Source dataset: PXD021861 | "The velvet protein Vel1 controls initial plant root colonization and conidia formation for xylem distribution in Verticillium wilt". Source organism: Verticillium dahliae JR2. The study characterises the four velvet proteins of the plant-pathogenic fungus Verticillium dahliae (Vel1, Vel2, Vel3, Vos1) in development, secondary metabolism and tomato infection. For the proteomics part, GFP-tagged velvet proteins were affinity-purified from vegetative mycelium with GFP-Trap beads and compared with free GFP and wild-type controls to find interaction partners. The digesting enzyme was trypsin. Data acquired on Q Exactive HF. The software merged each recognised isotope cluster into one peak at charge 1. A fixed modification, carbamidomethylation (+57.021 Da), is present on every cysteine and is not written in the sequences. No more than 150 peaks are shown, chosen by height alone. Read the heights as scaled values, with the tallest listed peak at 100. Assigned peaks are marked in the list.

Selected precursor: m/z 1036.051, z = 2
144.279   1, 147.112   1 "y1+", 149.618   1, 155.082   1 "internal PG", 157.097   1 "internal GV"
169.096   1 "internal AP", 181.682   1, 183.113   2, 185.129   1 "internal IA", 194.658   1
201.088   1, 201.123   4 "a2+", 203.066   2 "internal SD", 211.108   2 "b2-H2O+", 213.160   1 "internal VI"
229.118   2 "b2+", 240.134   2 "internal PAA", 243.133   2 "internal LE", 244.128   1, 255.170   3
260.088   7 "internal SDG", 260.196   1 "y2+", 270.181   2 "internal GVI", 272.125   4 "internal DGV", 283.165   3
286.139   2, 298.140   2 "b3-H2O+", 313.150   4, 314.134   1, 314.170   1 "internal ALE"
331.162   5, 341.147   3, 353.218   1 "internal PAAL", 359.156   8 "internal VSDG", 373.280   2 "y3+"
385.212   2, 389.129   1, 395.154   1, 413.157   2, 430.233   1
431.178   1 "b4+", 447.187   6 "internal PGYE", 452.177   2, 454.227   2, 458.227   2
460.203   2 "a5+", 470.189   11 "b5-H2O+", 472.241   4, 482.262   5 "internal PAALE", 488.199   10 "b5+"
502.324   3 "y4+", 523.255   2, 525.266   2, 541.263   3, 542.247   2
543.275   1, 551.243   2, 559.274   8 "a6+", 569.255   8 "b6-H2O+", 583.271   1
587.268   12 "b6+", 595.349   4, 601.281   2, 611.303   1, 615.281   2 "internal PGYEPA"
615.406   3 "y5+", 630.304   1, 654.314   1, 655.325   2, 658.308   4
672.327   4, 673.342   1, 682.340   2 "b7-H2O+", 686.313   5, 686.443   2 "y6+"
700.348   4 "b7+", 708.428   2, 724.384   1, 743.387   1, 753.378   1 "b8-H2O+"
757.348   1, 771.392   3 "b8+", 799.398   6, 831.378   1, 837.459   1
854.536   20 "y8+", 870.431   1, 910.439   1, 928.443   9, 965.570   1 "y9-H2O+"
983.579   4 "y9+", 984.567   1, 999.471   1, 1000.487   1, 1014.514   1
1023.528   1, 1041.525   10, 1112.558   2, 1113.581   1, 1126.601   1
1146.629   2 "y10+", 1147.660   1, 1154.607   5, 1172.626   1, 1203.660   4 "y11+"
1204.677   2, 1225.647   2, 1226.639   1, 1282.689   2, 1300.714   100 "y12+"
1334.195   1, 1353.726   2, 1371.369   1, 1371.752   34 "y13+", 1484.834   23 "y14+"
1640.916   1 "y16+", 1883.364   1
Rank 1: EVSDGVIAPGYEPAALEILK
Confidence: 0.99
Modified residues: none
Formula: C94H151N21O31
Monoisotopic mass: 2070.0885 Da
Bonds covered: 16 of 19
Protein: MGS-like domain-containing protein (BJF96_g4752, A0A2J8CVR0)
Position in protein: 335-354
Species: Verticillium dahliae
Observed mass: 2070.087 Da